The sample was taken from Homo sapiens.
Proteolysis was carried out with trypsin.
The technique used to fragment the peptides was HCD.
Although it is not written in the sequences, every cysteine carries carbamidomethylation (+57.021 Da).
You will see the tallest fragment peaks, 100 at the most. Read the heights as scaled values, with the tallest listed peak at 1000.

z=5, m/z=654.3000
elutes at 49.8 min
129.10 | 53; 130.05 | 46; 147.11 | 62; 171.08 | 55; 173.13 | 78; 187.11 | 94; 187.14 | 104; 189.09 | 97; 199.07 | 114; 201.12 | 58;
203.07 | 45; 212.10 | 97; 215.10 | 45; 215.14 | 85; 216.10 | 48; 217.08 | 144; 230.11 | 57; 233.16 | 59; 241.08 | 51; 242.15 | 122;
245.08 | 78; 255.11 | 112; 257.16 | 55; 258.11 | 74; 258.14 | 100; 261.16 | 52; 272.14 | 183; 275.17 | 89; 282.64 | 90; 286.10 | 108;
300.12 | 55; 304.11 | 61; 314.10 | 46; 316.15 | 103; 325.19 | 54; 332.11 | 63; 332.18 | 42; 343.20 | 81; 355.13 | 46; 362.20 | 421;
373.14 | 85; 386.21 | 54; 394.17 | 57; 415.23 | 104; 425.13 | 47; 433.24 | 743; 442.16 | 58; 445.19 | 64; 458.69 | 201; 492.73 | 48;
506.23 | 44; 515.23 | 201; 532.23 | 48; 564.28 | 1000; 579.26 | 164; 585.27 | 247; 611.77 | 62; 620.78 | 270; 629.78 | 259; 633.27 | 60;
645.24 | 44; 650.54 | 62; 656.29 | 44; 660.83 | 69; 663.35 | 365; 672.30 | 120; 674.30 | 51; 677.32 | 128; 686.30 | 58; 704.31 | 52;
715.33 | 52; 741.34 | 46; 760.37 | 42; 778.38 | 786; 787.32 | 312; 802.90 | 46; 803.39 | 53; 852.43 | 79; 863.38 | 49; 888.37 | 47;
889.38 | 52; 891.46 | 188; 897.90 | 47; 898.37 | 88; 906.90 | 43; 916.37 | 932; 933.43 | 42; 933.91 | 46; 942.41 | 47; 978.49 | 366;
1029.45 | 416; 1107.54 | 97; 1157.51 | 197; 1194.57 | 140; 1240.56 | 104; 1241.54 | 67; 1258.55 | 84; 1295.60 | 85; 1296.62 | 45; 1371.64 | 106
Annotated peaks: 147.11 y(1), 275.17 y(2), 362.20 y(3), 433.24 y(4), 564.28 y(5), 282.64 y(5)^2+, 663.35 y(6), 332.18 y(6)^2+, 778.38 y(7), 891.46 y(8), 978.49 y(9), 1107.54 y(10), 1194.57 y(11), 272.14 b(2), 585.27 b(5), 672.30 b(6), 787.32 b(7), 394.17 b(7)^2+, 916.37 b(8), 458.69 b(8)^2+, 1029.45 b(9), 515.23 b(9)^2+, 1157.51 b(10), 579.26 b(10)^2+, 1258.55 b(11), 629.78 b(11)^2+, 1371.64 b(12), 129.10 y(1)-H2O, 257.16 y(2)-H2O, 258.14 y(2)-NH3, 415.23 y(4)-H2O, 760.37 y(7)-H2O, 255.11 b(2)-NH3, 506.23 b(9)-H2O^2+, 1240.56 b(11)-H2O, 620.78 b(11)-H2O^2+, 677.32 b(12)-H2O^2+, 741.34 b(13)-H2O^2+, 863.38 b(15)-H2O^2+, 906.90 b(16)-H2O^2+, 942.41 b(17)-H2O^2+, 888.37 a(8), 171.08 TS-H2O internal, 173.13 SL-CO internal, 187.11 DV-CO internal, 187.14 TI-CO internal, 189.09 TS internal, 199.07 SE-H2O internal, 201.12 SL internal, 203.07 SD internal, 212.10 QT-H2O internal, 215.10 DV internal, 215.14 TI internal, 216.10 SQ internal, 217.08 SE internal, 230.11 QT internal, 242.15 LQ internal, 245.08 DE internal, 258.11 QE internal, 286.10 SES-H2O internal, 304.11 SES internal, 314.10 ESD-H2O internal, 316.15 SLD internal, 325.19 LQT-H2O internal, 332.11 ESD internal, 343.20 LQT internal, 355.13 QED-H2O internal, 373.14 QED internal, 445.19 SDEL internal
Rank 1: DRPSESDELQTIQEDSAATSESLDVMASQK
Match confidence: fairly confident, 90%
Elemental formula: C131H215N37O58S
Monoisotopic mass: 3266.4732 Da
Explained intensity: 87%
Protein match: Myelin basic protein (MBP, P02686)
Residues: 109-138
Stretches of unproven order: D1-R2, P3-E5, Q13-T19